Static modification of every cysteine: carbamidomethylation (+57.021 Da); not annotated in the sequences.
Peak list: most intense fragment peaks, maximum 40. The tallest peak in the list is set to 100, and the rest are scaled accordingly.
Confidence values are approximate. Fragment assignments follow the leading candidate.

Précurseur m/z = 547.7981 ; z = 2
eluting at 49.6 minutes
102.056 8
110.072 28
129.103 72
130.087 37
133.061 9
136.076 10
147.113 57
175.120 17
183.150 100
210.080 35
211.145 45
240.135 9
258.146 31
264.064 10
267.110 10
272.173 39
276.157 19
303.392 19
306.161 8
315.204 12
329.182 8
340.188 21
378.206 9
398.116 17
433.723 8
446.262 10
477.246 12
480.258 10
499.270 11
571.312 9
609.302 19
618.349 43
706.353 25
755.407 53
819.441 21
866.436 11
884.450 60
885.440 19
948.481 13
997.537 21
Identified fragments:
- 147.113: y1 +K
- 276.157: y2 +E
- 446.262: y4 +GI
- 618.349: y6 +AT
- 755.407: y7 +H
- 378.206: y7++
- 884.450: y8 +E
- 997.537: y9 +L
- 499.270: y9++
- 211.145: b2 +PL
- 340.188: b3 +E
- 477.246: b4 +H
- 706.353: b7 +ATG
- 819.441: b8 +I
- 948.481: b9 +E
- 129.103: y1-H2O
- 130.087: y1-NH3
- 258.146: y2-H2O
- 866.436: y8-H2O
- 433.723: y8-H2O++
- 183.150: a2
- 267.110: internal-EH
- 102.056: E immonium
- 110.072: H immonium
First choice: PLEHATGIEK
ID confidence: 0.99
Modified residues: none
Chemical formula: C48H79N13O16
Mass error: +4.4 ppm
Share of listed intensity explained: 74%
Bonds covered: 8 of 9
Source protein: RH49324p (COX5B, Q86NN8)
Species: Drosophila melanogaster
Precursor neutral mass: 1093.582 Da
Specificity: one end was not made by the enzyme
Order taken from the database: A5-T6

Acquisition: Species sampled: Drosophila melanogaster. Cleaved with trypsin. Fragmentation was done with HCD.